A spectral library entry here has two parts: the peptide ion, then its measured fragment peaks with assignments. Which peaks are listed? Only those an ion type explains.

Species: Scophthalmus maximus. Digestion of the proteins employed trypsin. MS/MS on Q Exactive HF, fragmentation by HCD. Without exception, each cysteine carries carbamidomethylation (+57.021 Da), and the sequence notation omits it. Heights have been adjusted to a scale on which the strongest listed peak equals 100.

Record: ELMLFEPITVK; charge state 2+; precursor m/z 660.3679
120.081 24 imm F
129.102 76 y1-H2O
130.086 8 y1-NH3
147.113 19 y1
215.139 74 a2
225.124 8 b2-H2O
243.134 63 b2
246.181 5 y2
294.182 8 int(PIT-H2O)
312.193 6 int(PIT)
347.228 17 y3
356.163 29 b3-H2O
374.173 24 b3
469.250 8 b4-H2O
487.262 5 b4
557.366 50 y5
668.400 14 y6-H2O
686.408 32 y6
833.478 100 y7
946.559 53 y8
1077.603 34 y9
Estimated confidence: high

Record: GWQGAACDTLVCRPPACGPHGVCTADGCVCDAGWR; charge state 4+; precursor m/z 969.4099
159.093 11 imm W
175.120 7 y1
186.089 6 int(QG)
187.145 6 int(TL-CO)
215.141 6 int(TL)
216.113 47 a2
244.108 72 b2
257.126 8 int(QGA)
315.148 4 int(WQ)
328.166 5 int(QGAA)
344.176 6 a3
372.165 17 b3
429.188 12 b4
472.232 6 y4-NH3
489.261 23 y4
500.231 8 b5
571.261 5 b6
604.284 5 y5
764.312 16 y6
863.392 7 y7
906.051 5 y24+++
939.066 5 y25+++
939.402 12 y25+++ M+1
965.178 7 parent-NH3++++
965.435 8 parent-NH3++++ M+1
1010.451 7 y27+++
1010.792 20 y27+++ M+1
1048.799 14 y28+++
1080.436 22 y9
1102.144 24 y29+++
1125.821 50 y30+++
1149.499 26 y31+++
1168.505 100 y32+++
1195.477 5 y10
1200.518 10 y22++
1211.181 22 y33+++
1358.577 8 y24++
1367.556 4 y12
1527.610 9 y13
1683.707 6 y15
Estimated confidence: high